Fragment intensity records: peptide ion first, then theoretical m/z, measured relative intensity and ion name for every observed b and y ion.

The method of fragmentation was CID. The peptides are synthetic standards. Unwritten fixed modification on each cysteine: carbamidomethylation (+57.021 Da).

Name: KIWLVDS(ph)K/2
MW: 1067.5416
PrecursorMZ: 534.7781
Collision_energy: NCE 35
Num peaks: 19
242.1863 25 b2
264.6069 4 y4(2+)
271.1785 7 b4(2+)
314.1112 38 y2
321.1489 4 y5(2+)
378.2262 6 b6(2+)
414.1886 19 y6(2+)
428.2656 55 b3
429.1381 49 y3
461.7253 19 b7(2+)
470.7306 52 y7(2+)
528.2065 100 y4
541.3497 17 b4
640.4181 68 b5
641.2906 70 y5
755.4450 77 b6
827.3699 78 y6
922.4434 20 b7
940.4540 40 y7

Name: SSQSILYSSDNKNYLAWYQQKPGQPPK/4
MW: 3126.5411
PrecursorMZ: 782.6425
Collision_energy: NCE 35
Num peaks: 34
341.2183 2 y3
390.1619 1 b4
503.2460 3 b5
585.8170 1 y10(2+)
616.3301 2 b6
623.3511 4 y6
649.3476 2 y16(3+)
655.8148 1 b12(2+)
678.8566 8 y11(2+)
687.3619 4 y17(3+)
712.8362 2 b13(2+)
714.3751 18 y12(2+)
725.7042 6 y18(3+)
751.4461 4 y7
754.7149 8 y19(3+)
770.9172 22 y13(2+)
794.3679 2 b14(2+)
835.7397 2 b21(3+)
838.0800 45 y21(3+)
850.9099 1 b15(2+)
852.4489 3 y14(2+)
866.4254 1 b8
868.0906 1 b22(3+)
875.7747 100 y22(3+)
879.5047 1 y8
886.4285 2 b16(2+)
909.4703 5 y15(2+)
913.4694 28 y23(3+)
942.4801 49 y24(3+)
953.4575 2 b9
979.4681 14 b17(2+)
985.1663 33 y25(3+)
1030.5393 1 y17(2+)
1060.9999 1 b18(2+)

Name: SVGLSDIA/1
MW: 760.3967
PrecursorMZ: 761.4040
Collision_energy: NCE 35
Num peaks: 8
357.2133 5 b4
405.1980 3 y4
444.2453 3 b5
518.2820 2 y5
559.2722 20 b6
575.3035 15 y6
672.3563 100 b7
674.3719 4 y7

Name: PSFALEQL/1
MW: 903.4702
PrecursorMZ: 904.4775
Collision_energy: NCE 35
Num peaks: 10
332.1605 6 b3
389.2031 4 y3
403.1976 22 b4
502.2871 9 y4
516.2817 36 b5
573.3243 6 y5
645.3243 96 b6
720.3926 12 y6
773.3828 100 b7
807.4247 3 y7

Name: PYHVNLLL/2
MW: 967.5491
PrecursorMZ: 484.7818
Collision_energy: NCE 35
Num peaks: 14
245.1860 13 y2
306.1505 1 b5(2+)
354.7238 6 y6(2+)
358.2700 2 y3
362.6925 32 b6(2+)
398.1823 5 b3
419.2345 100 b7(2+)
472.3130 5 y4
497.2507 8 b4
571.3813 1 y5
611.2936 9 b5
708.4403 2 y6
724.3777 52 b6
837.4617 43 b7

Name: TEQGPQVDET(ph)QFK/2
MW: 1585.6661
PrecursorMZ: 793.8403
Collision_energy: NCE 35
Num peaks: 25
231.0975 2 b2
294.1812 5 y2
359.1561 9 b3
416.1776 13 b4
422.2398 5 y3
424.1653 1 y6(2+)
513.2303 1 b5
537.7288 1 y8(2+)
586.2552 10 y9(2+)
603.2538 13 y4
614.7659 6 y10(2+)
641.2889 6 b6
678.7952 100 y11(2+)
732.2964 18 y5
740.3574 36 b7
743.3165 2 y12(2+)
847.3234 77 y6
855.3843 6 b8
946.3918 19 y7
984.4269 7 b9
1074.4503 2 y8
1171.5031 29 y9
1228.5245 51 y10
1293.4995 2 b11
1440.5679 3 b12

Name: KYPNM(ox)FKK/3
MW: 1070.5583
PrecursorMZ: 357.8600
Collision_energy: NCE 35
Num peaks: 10
147.1128 7 y1
275.2078 15 y2
285.1594 4 y4(2+)
292.1656 4 b2
325.6520 37 b5(2+)
390.7073 100 y6(2+)
422.2762 11 y3
463.2336 15 b7(2+)
472.2390 70 y7(2+)
503.2613 4 b4

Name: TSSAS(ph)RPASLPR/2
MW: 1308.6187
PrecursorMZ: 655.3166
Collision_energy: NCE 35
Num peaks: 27
272.1717 21 y2
276.1190 6 b3
320.6925 2 y6(2+)
384.1578 1 b7(2+)
385.2558 8 y3
398.7430 20 y7(2+)
419.6764 1 b8(2+)
463.1924 2 b9(2+)
472.2878 12 y4
482.2422 4 y8(2+)
514.1545 6 b5
517.7608 2 y9(2+)
519.7344 10 b10(2+)
543.3250 5 y5
561.2768 94 y10(2+)
568.2608 4 b11(2+)
604.7928 13 y11(2+)
640.3777 100 y6
670.2556 28 b6
767.3083 1 b7
796.4788 2 y7
838.3455 5 b8
925.3775 2 b9
1034.5143 5 y9
1038.4615 13 b10
1121.5463 2 y10
1135.5143 3 b11

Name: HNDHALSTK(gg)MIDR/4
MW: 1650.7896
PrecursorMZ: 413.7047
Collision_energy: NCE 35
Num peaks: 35
168.7365 1 b4(3+)
175.1190 13 y1
202.1186 2 y3(2+)
252.6011 21 b4(2+)
267.6389 11 y4(2+)
288.1197 28 b5(2+)
290.1459 37 y2
322.1675 2 y7(3+)
344.6617 21 b6(2+)
359.8622 4 y8(3+)
373.5161 71 b9(3+)
383.5413 10 y9(3+)
388.1777 12 b7(2+)
388.7078 15 y5(2+)
403.2299 100 y3
417.1963 2 b10(3+)
429.2276 3 y10(3+)
438.7016 23 b8(2+)
439.2317 11 y6(2+)
454.8910 31 b11(3+)
467.5699 5 y11(3+)
482.7477 13 y7(2+)
493.2333 15 b12(3+)
504.1950 11 b4
505.5842 9 y12(3+)
534.2704 80 y4
539.2897 13 y8(2+)
559.7705 14 b9(2+)
575.2321 16 b5
625.2908 5 b10(2+)
643.3377 3 y10(2+)
681.8328 1 b11(2+)
688.3162 6 b6
700.8512 1 y11(2+)
775.3482 1 b7

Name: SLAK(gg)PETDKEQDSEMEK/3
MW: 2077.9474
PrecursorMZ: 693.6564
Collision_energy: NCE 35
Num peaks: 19
272.1605 2 b3
407.1959 1 y3
514.2984 13 b4
562.2504 4 y9(2+)
607.3066 2 b10(2+)
619.7639 1 y10(2+)
623.2705 5 y5
670.2877 4 y11(2+)
671.3359 5 b11(2+)
728.8494 3 b12(2+)
738.2974 2 y6
740.3937 1 b6
783.3354 100 y13(2+)
866.3560 2 y7
904.4044 9 y14(2+)
939.9229 31 y15(2+)
966.9282 2 b16(2+)
995.3986 2 y8
996.4650 1 y16(2+)

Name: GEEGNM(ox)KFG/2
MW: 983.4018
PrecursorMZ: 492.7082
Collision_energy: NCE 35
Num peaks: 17
187.0713 34 b2
223.1077 20 y2
316.1139 9 b3
335.1549 23 y6(2+)
351.2027 18 y3
373.1354 5 b4
381.6580 4 b7(2+)
399.6762 65 y7(2+)
455.1922 100 b8(2+)
464.1975 5 y8(2+)
487.1783 16 b5
498.2381 3 y4
612.2810 11 y5
634.2137 9 b6
669.3025 66 y6
762.3087 26 b7
798.3451 39 y7

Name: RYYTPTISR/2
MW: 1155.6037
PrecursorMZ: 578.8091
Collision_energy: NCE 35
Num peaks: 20
175.1190 26 y1
262.1510 7 y2
287.1714 1 y5(2+)
292.6450 3 b4(2+)
320.1717 5 b2
375.2350 6 y3
391.6952 2 b6(2+)
448.2372 1 b7(2+)
476.2827 2 y4
483.2350 13 b3
491.7533 4 b8(2+)
573.3355 26 y5
584.2827 12 b4
674.3832 21 y6
681.3355 2 b5
782.3832 42 b6
837.4465 57 y7
895.4672 53 b7
982.4993 55 b8
1000.5098 100 y8